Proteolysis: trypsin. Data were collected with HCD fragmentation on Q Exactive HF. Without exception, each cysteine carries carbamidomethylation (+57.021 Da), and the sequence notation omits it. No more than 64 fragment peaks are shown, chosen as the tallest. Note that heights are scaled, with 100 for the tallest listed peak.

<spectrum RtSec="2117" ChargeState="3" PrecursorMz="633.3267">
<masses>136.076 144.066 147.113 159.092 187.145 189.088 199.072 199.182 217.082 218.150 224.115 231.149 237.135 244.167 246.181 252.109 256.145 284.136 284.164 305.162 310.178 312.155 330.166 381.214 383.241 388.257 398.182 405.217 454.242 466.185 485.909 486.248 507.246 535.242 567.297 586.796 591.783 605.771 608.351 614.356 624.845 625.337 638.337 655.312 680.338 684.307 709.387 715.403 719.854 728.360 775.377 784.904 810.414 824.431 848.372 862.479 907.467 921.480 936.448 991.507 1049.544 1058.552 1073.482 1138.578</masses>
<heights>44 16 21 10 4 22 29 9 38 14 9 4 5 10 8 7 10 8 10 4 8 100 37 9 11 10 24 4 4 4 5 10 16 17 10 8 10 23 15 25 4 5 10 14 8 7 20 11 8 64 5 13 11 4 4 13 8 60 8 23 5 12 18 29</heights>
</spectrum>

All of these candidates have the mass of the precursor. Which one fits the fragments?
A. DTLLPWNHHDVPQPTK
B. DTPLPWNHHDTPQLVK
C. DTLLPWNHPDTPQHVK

C
Number of matched b and y ions: 8 for A, 4 for B and 11 for C.

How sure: firm, 99%
Assigned peaks: 312.155 is b3-H2O; 728.360 is y12^2; 921.480 is y8; 217.082 is b2; 330.166 is b3; 199.072 is b2-H2O; 398.182 is int PWN; 189.088 is a2; 147.113 is y1; 535.242 is int PWNH; 608.351 is y5; 784.904 is y13^2; 383.241 is y3; 159.092 is imm(W); 224.115 is int NH-CO; 719.854 is y12-NH3^2; 246.181 is y2; 586.796 is y10^2; 252.109 is int NH; 237.135 is int HV; 824.431 is y7
Apparently also in the isolation window: KFEFTPEGIAK [z=2] - 218.150 is y2; 388.257 is y4; 405.217 is b3; 614.356 is y6; 715.403 is y7; 936.448 is b8; 991.507 is y9; 1138.578 is y10